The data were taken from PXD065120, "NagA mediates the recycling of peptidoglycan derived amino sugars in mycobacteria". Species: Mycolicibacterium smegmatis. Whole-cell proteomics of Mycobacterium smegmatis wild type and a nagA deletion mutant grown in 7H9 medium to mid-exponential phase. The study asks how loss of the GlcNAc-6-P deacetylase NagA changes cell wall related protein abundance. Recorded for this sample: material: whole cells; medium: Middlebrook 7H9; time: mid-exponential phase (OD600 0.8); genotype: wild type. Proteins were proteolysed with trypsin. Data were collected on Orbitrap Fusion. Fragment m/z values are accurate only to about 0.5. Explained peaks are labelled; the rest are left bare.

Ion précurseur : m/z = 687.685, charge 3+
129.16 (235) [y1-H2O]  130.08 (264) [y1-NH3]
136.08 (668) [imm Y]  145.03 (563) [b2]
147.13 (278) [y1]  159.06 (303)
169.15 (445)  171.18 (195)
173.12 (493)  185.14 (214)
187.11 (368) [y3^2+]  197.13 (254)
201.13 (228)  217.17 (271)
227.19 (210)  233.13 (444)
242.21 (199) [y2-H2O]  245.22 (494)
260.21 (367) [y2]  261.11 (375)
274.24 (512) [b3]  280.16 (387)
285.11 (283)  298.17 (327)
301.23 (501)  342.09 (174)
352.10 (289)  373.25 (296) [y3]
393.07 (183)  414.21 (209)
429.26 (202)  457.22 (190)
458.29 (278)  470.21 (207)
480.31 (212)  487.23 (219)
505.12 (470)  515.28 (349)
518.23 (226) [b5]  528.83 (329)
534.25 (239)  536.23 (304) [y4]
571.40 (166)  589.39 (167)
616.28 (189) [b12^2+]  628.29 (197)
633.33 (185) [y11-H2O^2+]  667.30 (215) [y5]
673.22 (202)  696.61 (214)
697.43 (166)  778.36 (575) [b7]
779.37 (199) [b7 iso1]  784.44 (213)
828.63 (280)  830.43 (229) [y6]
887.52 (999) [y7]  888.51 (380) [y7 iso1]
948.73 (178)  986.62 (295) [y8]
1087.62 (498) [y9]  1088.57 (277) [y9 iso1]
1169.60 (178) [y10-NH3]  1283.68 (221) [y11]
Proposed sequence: SGEPFPYPVTVGYMYILK
Confidence: almost certain, 99%
Not ruled out: nothing close
Mods: none; Calculated mass: 2060.0329 Da; Matched intensity: 45%; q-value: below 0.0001; Measured neutral mass: 2060.033 Da